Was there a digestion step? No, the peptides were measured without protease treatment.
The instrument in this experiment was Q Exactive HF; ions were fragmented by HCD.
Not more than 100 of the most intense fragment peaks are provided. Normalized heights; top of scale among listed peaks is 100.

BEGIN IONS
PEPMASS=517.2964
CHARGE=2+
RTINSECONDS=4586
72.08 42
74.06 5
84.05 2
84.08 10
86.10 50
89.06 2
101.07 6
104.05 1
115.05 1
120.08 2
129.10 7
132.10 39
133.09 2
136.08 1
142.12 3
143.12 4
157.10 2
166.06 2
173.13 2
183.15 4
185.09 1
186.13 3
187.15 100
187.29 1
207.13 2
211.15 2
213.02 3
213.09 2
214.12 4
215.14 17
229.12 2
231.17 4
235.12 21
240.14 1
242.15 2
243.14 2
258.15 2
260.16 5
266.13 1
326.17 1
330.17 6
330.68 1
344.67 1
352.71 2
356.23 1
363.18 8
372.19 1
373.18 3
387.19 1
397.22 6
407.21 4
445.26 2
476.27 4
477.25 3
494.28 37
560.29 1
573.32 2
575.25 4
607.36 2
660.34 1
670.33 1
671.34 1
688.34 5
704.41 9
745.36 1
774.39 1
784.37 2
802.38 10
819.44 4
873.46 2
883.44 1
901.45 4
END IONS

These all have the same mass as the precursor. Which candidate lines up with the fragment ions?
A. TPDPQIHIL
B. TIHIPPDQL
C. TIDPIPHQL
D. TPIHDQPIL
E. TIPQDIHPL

Option C. How many b and y ions does each candidate match? 1 for A, 5 for B, 10 for C, 1 for D and 3 for E.

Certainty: 0.90
Assignments: 132.10 = y1 | 260.16 = y2 | 397.22 = y3 | 494.28 = y4 | 607.36 = y5 | 704.41 = y6 | 352.71 = y6^2 | 819.44 = y7 | 215.14 = b2 | 330.17 = b3 | 242.15 = y2-18 | 243.14 = y2-17 | 476.27 = y4-18 | 477.25 = y4-17 | 74.06 = a1 | 187.15 = a2 | 183.15 = internal-PI-28 | 185.09 = internal-DP-28 | 207.13 = internal-PH-28 | 211.15 = internal-PI | 213.09 = internal-DP | 229.12 = internal-ID | 235.12 = internal-PH | 266.13 = internal-HQ | 326.17 = internal-IDP | 363.18 = internal-PHQ | 445.26 = internal-PIPH | 573.32 = internal-PIPHQ | 84.05 = immonium Q-17 | 86.10 = immonium L/I | 101.07 = immonium Q